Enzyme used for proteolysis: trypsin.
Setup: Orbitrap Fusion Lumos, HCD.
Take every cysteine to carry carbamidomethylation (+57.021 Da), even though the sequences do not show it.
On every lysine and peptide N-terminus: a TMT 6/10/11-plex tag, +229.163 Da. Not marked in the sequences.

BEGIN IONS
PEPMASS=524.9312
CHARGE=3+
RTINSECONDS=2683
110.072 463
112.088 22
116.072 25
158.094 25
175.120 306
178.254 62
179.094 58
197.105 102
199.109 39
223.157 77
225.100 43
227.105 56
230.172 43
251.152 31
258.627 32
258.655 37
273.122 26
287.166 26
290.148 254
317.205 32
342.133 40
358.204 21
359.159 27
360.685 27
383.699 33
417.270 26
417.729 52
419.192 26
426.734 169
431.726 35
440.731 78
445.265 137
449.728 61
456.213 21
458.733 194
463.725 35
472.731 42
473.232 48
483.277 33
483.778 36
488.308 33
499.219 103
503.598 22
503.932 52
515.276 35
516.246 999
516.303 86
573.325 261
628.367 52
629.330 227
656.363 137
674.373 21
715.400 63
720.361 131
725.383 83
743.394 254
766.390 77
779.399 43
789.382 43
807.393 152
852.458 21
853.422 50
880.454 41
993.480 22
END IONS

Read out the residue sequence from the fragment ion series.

With a charge of 3+, the precursor at m/z 524.9312 amounts to 1571.772 Da as a neutral molecule.

With water plus a proton (19.018) as the starting point, the y ladder from the C-terminus reads:
y1 175.120: +156.102 = R
y2 290.148: +115.028 = D
y3 419.192: +129.044 = E
y4 516.246: +97.054 = P
y5 629.330: +113.084 = L/I
y6 766.390: +137.060 = H
y7 853.422: +87.032 = S
Final y -> MH+: 719.36 = a gap (residues unknown)

The b ions, taken from the N-terminus, build up from a proton (1.007):
b1 317.205: +316.198 = S with the terminal +229.16
b2 445.265: +128.060 = Q
b3 516.303: +71.038 = A
b4 573.325: +57.022 = G
b5 720.361: +147.036 = M(+15.99)
b6 807.393: +87.032 = S

Match = SQAGM(+15.99)SHIPEDR, mass (calc.) = 1571.756 Da. Note that the steps do not separate L from I.

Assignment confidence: 99%
Fragment assignments:
mz,ion
110.07,H immonium
112.09,R-17 immonium
158.09,y1-17
175.12,y1
197.11,internal-SH-28
199.11,internal-PE-28
223.16,internal-HI-28
225.10,internal-SH
227.11,internal-PE
230.17,whole tag
251.15,internal-HI
258.63,y4(2+)
273.12,y2-17
290.15,y2
317.21,b1
342.13,internal-PED
383.70,y6(2+)
417.27,a2
419.19,y3
445.27,b2
463.73,b7-18(2+)
472.73,b7(2+)
473.23,b7(2+)+i
488.31,a3
499.22,y4-17
503.60,p-64(3+)
516.25,y4
516.30,b3
573.33,b4
629.33,y5
656.36,b5-64
720.36,b5
743.39,b6-64
766.39,y6
779.40,a6
789.38,b6-18
807.39,b6
853.42,y7
880.45,b7-64
993.48,y9-64